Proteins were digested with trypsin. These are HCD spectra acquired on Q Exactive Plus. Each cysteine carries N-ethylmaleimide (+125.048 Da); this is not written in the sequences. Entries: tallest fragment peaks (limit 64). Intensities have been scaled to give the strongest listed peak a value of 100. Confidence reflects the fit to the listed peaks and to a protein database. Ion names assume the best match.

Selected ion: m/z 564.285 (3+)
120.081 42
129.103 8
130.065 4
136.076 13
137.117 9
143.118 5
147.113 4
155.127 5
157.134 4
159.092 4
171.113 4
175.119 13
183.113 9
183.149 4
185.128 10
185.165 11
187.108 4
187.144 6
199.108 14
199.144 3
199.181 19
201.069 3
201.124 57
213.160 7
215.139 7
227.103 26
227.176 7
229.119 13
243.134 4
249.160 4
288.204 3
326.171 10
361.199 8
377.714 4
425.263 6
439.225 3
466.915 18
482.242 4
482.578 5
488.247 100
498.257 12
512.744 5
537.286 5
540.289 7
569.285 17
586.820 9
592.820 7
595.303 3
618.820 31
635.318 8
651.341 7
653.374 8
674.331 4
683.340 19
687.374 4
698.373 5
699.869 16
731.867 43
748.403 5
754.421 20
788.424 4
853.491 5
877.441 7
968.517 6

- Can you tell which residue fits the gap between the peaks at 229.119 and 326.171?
  Spacing 97.052 -> proline (P), residue mass 97.053.

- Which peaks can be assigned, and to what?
  * 175.119 = y1 +R
* 361.199 = y2 +W
* 498.257 = y3 +H
* 635.318 = y4 +H
* 748.403 = y5 +I
* 512.744 = y7²⁺ +EM[Oxidation]
* 569.285 = y8²⁺ +L
* 618.820 = y9²⁺ +V
* 683.340 = y10²⁺ +E
* 731.867 = y11²⁺ +P
* 488.247 = y11³⁺
* 229.119 = b2 +DL
* 326.171 = b3 +P
* 537.286 = y8-CH4SO²⁺
* 586.820 = y9-CH4SO²⁺
* 651.341 = y10-CH4SO²⁺
* 674.331 = y10-H2O²⁺
* 699.869 = y11-CH4SO²⁺
* 201.124 = a2
* 159.092 = immonium W

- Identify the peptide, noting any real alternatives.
  DLPEVLEM[Oxidation]IHHWR
Probability correct: 95%
Alternative assignments: none in contention